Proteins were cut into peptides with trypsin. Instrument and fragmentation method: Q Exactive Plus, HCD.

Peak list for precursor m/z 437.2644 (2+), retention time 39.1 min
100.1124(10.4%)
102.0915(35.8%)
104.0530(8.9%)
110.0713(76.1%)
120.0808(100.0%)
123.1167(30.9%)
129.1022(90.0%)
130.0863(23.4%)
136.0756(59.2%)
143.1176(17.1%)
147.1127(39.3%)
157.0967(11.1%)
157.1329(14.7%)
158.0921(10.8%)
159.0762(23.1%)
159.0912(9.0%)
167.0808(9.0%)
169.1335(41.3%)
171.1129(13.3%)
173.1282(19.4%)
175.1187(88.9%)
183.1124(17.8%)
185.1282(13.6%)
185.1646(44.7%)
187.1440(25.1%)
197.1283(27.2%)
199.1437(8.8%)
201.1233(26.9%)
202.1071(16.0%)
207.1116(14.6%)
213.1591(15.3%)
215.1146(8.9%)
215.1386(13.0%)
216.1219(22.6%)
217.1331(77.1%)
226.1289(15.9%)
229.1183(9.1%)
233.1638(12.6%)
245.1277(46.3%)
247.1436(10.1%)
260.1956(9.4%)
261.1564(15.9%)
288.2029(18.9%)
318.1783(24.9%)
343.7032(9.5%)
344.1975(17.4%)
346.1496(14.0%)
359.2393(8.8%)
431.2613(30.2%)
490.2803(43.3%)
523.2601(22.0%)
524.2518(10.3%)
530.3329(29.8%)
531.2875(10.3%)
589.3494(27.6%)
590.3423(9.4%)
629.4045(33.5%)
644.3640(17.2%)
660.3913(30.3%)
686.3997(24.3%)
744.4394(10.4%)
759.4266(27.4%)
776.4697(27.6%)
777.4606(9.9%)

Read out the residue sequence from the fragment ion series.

The precursor, m/z 437.2644 with charge state 2+, has neutral mass 872.514 Da.

y series, read from the C-terminus, starting from water plus a proton (19.018):
y1 147.1127: +128.0949 = K
y2 261.1564: +114.0437 = N
y3 318.1783: +57.0219 = G
y4 431.2613: +113.0830 = L/I
y5 530.3329: +99.0716 = V
y6 629.4045: +99.0716 = V
y7 776.4697: +147.0652 = F
From: last y ion; to: whole peptide (MH+); difference: 97.05 = P

The b ladder begins at 1.007 (a proton) and is read from the N-terminus:
b2 245.1277: +244.1204 = tentatively F + P, or L/I + M, order unknown
b3 344.1975: +99.0698 = V

Assigned peptide PFVVLGNK, theoretical mass 872.512 Da. Telling L from I takes more than these masses.

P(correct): 99%
Fragment matches: 147.1127 y1 | 261.1564 y2 | 318.1783 y3 | 431.2613 y4 | 530.3329 y5 | 629.4045 y6 | 776.4697 y7 | 245.1277 b2 | 344.1975 b3 | 129.1022 y1-H2O | 130.0863 y1-NH3 | 217.1331 a2 | 120.0808 immonium F